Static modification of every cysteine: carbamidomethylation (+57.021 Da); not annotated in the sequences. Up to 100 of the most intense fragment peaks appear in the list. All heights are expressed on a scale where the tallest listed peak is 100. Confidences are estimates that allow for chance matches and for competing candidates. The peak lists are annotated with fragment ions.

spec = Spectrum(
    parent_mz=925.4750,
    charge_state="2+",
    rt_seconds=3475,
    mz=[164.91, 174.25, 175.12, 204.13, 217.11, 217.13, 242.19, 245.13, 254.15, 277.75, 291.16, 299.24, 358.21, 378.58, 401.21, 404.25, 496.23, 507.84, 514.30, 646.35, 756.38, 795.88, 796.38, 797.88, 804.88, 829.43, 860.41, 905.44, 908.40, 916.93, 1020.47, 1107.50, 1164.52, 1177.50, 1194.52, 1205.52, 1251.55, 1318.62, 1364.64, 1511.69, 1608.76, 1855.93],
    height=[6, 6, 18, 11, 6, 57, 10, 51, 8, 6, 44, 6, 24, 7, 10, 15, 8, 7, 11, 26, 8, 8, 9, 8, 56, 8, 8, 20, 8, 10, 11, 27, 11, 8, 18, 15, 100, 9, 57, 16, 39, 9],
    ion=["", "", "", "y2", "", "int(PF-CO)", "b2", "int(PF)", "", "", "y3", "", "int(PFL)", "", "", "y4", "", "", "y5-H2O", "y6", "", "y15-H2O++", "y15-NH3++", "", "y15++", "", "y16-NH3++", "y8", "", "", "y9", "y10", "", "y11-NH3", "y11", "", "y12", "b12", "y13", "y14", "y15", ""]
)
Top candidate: LKPFLGSSDCVNQISGK (very high)
Modified residues: only the fixed ones
Chemical formula: C80H132N22O26S
Theoretical neutral mass: 1848.9404 Da
Precursor mass error: -2.7 ppm
Taxon: Homo sapiens
Order taken from the database: L1-K2, C10-V11, G16-K17

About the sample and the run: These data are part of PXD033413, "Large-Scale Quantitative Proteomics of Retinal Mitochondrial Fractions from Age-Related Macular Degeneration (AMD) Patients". The sample analysed here came from Homo sapiens. Recorded for this sample: material: retinal pigment epithelium, organelle-enriched fraction; clinical group: no AMD (Minnesota Grading System stage 1). The peptides result from digestion with trypsin. Spectra were acquired on Orbitrap Fusion Lumos.